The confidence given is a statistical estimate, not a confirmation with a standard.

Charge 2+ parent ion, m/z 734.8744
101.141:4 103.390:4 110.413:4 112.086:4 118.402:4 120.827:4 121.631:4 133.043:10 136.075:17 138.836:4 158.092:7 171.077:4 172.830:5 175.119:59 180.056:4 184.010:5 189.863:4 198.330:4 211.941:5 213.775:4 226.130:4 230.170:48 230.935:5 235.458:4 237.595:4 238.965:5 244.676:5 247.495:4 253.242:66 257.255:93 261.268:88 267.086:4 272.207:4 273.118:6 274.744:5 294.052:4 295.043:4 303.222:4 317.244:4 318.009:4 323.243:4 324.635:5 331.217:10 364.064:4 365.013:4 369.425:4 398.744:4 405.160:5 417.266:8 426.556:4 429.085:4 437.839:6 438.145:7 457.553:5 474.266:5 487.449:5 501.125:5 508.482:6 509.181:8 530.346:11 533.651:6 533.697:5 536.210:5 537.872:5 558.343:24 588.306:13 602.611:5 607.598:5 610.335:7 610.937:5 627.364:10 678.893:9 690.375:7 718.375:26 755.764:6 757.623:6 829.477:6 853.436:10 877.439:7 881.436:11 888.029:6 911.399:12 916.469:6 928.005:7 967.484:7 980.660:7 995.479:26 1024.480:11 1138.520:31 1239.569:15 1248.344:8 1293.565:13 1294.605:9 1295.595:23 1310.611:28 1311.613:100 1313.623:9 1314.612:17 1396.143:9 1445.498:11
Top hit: (tmt)-TNIC(cam)YNAIDR
Confidence in the match: high
Mods: a TMT 6/10/11-plex tag on the N-terminus and carbamidomethylation on C4; Elemental formula: C59[13C]4H102N17[15N]O20S; Calculated monoisotopic mass: 1467.7343 Da; Error: -0.0 ppm; Intensity explained: 33%; Bonds covered: 7 of 9; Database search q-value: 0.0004; From protein: acetate--CoA ligase (MGAL_10B092224B, A0A8B6DFQ1); Protein's organism: Mytilus galloprovincialis
Ions assigned: immonium R-NH3 = 112.086 | immonium C(cam) = 133.043 | immonium Y = 136.075 | y1-NH3+ = 158.092 | y1+ = 175.119 | whole tag = 230.170 | y2-NH3+ = 273.118 | a1+ = 303.222 | b1+ = 331.217 | a2+ = 417.266 | internal C(cam)YN = 438.145 | y4+ = 474.266 | internal C(cam)YNA = 509.181 | a3+ = 530.346 | b3+ = 558.343 | y5+ = 588.306 | a4+ = 690.375 | b4+ = 718.375 | a5+ = 853.436 | b5+ = 881.436 | y7+ = 911.399 | a6+ = 967.484 | b6+ = 995.479 | y8+ = 1024.480 | y9+ = 1138.520

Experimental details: The sample was taken from Mytilus galloprovincialis. Experimental condition: run type: fraction series; material: gills; mixed conditions: control, solvent control (acetone) and TDCPP 10 µg/L at 7 and 28 days; extract: high pH reversed-phase peptide fraction; fraction: fraction 3. The sample was digested using trypsin. Run on LTQ Orbitrap Elite.